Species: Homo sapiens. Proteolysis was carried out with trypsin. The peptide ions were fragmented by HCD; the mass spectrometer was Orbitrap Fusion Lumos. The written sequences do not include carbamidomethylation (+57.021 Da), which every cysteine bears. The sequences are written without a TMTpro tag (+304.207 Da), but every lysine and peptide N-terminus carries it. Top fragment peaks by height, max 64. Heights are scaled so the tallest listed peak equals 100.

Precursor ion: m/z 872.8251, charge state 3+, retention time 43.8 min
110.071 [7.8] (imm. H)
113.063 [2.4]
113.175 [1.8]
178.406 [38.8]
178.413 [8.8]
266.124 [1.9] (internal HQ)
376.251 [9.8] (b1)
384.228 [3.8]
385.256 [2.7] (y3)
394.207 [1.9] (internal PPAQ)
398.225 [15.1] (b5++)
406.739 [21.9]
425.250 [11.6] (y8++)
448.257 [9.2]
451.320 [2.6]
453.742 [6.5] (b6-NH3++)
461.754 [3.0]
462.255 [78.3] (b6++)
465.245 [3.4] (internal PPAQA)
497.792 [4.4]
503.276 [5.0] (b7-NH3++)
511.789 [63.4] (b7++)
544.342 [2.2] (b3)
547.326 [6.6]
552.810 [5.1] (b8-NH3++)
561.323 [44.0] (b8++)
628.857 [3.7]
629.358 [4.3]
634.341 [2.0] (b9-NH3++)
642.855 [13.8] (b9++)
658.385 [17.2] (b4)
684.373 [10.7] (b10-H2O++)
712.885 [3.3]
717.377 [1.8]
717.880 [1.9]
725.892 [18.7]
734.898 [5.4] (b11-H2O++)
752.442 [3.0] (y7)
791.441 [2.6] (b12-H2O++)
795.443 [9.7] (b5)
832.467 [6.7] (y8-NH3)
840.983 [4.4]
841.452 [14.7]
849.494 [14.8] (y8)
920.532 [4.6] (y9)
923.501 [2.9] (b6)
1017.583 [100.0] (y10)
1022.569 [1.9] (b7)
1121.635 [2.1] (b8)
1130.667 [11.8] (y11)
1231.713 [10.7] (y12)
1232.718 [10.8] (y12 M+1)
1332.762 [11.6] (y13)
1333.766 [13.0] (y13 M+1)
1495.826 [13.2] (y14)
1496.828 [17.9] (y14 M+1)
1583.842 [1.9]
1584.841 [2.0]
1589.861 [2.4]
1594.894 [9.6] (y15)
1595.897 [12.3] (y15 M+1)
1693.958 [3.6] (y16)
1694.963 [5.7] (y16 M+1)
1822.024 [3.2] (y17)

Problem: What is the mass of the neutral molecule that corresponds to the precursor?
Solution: From (m/z − 1.00728) × 3 we get 2615.453 Da.

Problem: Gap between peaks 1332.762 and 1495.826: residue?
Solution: The gap comes to 163.064. The residue that fits is tyrosine (Y), residue mass 163.063.

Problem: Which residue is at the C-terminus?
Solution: R = arginine.

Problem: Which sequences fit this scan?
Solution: {"APANHQVVYTTLPAPPAQAPLR": "confident, 99%"}

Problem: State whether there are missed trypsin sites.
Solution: Count: 0.

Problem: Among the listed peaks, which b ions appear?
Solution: b1, b3, b4, b5, b6, b7, b8 and b9.

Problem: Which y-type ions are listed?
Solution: y3, y7, y8, y9, y10, y11, y12, y13, y14, y15, y16 and y17.

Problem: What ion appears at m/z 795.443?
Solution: That peak, m/z 795.443, is b5: the first 5 residues (APANH), charge 1+.